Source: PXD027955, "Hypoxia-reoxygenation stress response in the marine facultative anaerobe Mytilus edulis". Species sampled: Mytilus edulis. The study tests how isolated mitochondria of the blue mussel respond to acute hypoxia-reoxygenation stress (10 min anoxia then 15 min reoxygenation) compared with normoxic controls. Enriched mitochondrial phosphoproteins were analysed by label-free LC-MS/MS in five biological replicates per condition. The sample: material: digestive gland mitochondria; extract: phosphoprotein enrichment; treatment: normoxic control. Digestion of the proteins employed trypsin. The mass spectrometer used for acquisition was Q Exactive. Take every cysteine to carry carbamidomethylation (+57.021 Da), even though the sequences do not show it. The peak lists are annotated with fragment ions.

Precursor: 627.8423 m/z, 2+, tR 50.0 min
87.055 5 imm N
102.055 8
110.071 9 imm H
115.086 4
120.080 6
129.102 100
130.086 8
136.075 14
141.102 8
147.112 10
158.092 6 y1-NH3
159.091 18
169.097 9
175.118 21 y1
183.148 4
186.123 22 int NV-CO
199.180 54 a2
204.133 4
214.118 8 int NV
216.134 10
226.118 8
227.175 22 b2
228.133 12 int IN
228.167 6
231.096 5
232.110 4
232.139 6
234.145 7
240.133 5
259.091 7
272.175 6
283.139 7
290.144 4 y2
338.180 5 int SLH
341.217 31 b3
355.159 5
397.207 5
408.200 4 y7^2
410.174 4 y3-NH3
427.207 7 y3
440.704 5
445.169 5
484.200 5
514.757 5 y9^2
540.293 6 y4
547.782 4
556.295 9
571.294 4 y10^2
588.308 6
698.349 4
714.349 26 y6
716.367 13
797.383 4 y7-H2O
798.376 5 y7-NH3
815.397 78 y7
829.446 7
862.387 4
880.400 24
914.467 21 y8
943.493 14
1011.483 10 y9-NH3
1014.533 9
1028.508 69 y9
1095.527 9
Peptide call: IINVTSSLHDR
Estimated confidence: 99%
PTMs: none; Elemental formula: C53H91N17O18; Mass error: -2.2 ppm; Intensity explained: 53%; Cleavages seen: 9 of 10; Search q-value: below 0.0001; Protein: Uncharacterized protein (MEDL_12583, A0A8S3QXK3); Location: 152-162; Measured neutral mass: 1253.670 Da